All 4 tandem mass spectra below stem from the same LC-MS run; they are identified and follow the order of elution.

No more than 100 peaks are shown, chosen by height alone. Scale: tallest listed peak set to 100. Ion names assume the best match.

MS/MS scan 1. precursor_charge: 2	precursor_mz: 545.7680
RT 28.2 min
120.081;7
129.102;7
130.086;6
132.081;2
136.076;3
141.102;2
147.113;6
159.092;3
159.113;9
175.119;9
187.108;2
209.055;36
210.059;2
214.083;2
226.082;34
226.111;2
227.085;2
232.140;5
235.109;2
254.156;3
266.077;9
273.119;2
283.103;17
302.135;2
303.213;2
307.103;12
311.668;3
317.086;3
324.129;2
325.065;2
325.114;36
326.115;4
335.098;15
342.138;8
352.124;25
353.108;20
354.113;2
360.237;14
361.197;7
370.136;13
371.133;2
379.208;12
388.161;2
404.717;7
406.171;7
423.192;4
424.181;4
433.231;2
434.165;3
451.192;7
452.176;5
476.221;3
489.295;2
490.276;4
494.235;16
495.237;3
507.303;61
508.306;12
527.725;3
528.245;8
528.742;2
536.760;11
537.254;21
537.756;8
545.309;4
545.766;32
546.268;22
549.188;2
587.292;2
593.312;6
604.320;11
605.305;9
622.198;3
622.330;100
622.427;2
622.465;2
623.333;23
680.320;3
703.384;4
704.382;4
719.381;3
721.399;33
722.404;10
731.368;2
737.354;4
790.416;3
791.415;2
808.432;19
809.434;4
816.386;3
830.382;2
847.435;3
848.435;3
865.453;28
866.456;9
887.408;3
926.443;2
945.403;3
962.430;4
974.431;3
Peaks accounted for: y(5) 622.330 | y(4) 507.303 | b(2)-NH3 209.055 | b(2) 226.082 | y(6) 721.399 | prec 2+ 545.766 | y(8) 865.453 | b(4)-H2O 352.124 | y(5) isotope 623.333 | prec 2+ isotope 546.268 | prec-NH3 2+ 537.254 | b(4)-NH3 353.108 | y(7) 808.432 | b(3) 283.103 | y(3) 360.237 | b(4) 370.136 | y(4) isotope 508.306 | y(5)-H2O 604.320 | prec-H2O 2+ 536.760 | y(6) isotope 722.404 | b(3)-NH3 266.077 | y(5)-NH3 605.305 | int(SV-CO) 159.113 | y(8) isotope 866.456 | prec-NH3 2+ isotope 537.756 | a(4) 342.138 | y(1)-H2O 129.102 | b(5)-H2O 451.192 | y(7) 2+ 404.717 | int(FGR) 361.197 | immonium F 120.081 | y(1)-NH3 130.086 | y(1) 147.113 | b(5)-NH3 452.176 | y(7) isotope 809.434 | y(4)-NH3 490.276 | y(6)-H2O 703.384 | int(DFGR) 476.221 | y(8)-H2O 847.435 | y(5) 2+ 311.668 | y(8)-H2O isotope 848.435 | y(7)-H2O 790.416 | y(2) 303.213 | int(SV) 187.108 | b(2)-NH3 isotope 210.059 | int(SVD) 302.135 | y(7)-H2O isotope 791.415 | y(8) 2+ 433.231 | b(4)-NH3 isotope 354.113 | y(4)-H2O 489.295 | b(2) isotope 227.085
Peptide call: QD[Dehydrated]GSVDFGRK
Probability: 90%
Mods: dehydration on D2; Backbone bonds with an ion: 8 of 9; Taxon: Homo sapiens

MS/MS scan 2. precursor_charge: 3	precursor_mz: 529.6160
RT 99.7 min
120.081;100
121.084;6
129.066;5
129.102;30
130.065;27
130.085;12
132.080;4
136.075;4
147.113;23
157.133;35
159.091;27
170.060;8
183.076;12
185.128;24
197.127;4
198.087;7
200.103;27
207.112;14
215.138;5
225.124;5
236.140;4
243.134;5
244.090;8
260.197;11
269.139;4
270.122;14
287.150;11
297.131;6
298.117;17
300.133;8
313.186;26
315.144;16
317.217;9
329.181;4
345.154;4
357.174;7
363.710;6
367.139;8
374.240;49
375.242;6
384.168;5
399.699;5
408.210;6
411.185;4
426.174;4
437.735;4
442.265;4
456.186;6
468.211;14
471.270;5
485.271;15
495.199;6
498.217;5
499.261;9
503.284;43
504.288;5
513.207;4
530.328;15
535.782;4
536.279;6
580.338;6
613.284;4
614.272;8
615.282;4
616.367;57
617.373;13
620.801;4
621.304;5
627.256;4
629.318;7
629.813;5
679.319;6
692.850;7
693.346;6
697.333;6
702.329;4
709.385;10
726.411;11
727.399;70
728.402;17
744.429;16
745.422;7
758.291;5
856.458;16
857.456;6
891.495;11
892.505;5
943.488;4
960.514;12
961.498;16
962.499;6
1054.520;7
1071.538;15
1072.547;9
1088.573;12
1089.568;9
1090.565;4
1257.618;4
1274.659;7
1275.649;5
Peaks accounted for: immonium F 120.081 | y(7)-NH3 727.399 | y(6) 616.367 | y(4) 374.240 | y(5) 503.284 | a(2) 157.133 | y(1)-H2O 129.102 | immonium W 159.091 | int(AQ) 200.103 | b(3) 313.186 | b(2) 185.128 | y(1) 147.113 | y(7)-NH3 isotope 728.402 | int(QW) 315.144 | y(7) 744.429 | y(10)-NH3 1071.538 | y(5)-H2O 485.271 | y(6) isotope 617.373 | y(1)-NH3 130.085 | y(10) 1088.573 | y(9) 960.514 | int(QW-CO) 287.150 | y(8) 891.495 | y(7)-H2O 726.411 | y(2) 260.197 | y(3) 317.217 | y(10)-NH3 isotope 1072.547 | y(10) isotope 1089.568 | b(4) 499.261 | y(11) 1274.659 | int(LEGG) 357.174 | int(QS[Dehydrated]) 198.087 | y(11)-NH3 2+ 629.318 | y(12)-H2O 2+ 692.850 | immonium F isotope 121.084 | y(4) isotope 375.242 | y(7)-H2O 2+ 363.710 | y(12)-H2O 2+ isotope 693.346 | y(10)-NH3 2+ 536.279 | b(6)-NH3 679.319 | int(LE-CO) 215.138 | int(WQS[Dehydrated]) 384.168 | a(4) 471.270 | y(8) isotope 892.505 | int(LE) 243.134 | int(LE-H2O) 225.124 | y(5) isotope 504.288 | y(11)-NH3 1257.618 | y(10)-H2O 2+ 535.782 | int(QS[Dehydrated]F) 345.154 | y(10) 2nd isotope 1090.565 | y(8)-NH3 2+ 437.735 | y(9)-NH3 943.488
Peptide call: IAQWQS[Dehydrated]FQLEGGLK
Probability: 90%
Mods: dehydration on S6; Backbone bonds with an ion: 12 of 13; Taxon: Homo sapiens

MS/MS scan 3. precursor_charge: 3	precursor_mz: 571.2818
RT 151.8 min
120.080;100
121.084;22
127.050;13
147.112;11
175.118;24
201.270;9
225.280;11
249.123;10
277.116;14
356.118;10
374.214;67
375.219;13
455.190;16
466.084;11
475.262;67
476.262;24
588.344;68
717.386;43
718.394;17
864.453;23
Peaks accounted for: immonium F 120.080 | y(6) 588.344 | y(4) 374.214 | y(5) 475.262 | y(7) 717.386 | y(5) isotope 476.262 | y(1) 175.118 | y(8) 864.453 | immonium F isotope 121.084 | y(7) isotope 718.394 | b(5)-H2O 455.190 | int(FE) 277.116 | y(4) isotope 375.219 | b(4)-H2O 356.118 | int(FE-CO) 249.123
Peptide call: GDNSVFDIFELTGAAR
Probability: 90%
Mods: none; Backbone bonds with an ion: 6 of 15; Taxon: Homo sapiens

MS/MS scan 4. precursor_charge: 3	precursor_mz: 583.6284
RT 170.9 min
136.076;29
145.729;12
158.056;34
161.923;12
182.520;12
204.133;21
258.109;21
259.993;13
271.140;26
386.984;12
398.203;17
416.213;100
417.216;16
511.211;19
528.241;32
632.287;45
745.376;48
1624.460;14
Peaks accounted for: y(4) 416.213 | y(7) 745.376 | y(6) 632.287 | b(1) 158.056 | b(4) 528.241 | immonium Y 136.076 | b(2) 271.140 | int(QE) 258.109 | y(2) 204.133 | b(4)-NH3 511.211 | y(4)-H2O 398.203 | y(4) isotope 417.216
Peptide call: [Carbamyl]-NIQEYLSILTDPDGK
Probability: 85%
Next best: other (confidence 15%)
Mods: carbamylation on the N-terminus; Backbone bonds with an ion: 7 of 14; Taxon: Homo sapiens

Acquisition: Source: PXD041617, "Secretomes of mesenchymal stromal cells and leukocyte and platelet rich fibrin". The origin of the sample is Homo sapiens. The study compares the secreted proteome of human bone marrow mesenchymal stromal cells with that of leukocyte- and platelet-rich fibrin, an established growth-factor therapy, in the context of wound healing and regeneration. Conditioned media from three donors per group were analysed by label-free quantitative proteomics, with an additional pooled sample per group. Conditioned media (48 h supplement-free culture or L-PRF), 3 kDa ultrafiltration, BCA assay, 10 µg protein trypsin digested; 0.5 µg peptides on Ultimate 3000 nano-LC with Orbitrap Exploris 480, label-free quantitation. Recorded for this sample: material: L-PRF conditioned medium; extract: conditioned medium, 3 kDa ultrafiltration. The proteins underwent trypsin digestion. Fragmentation mode: HCD.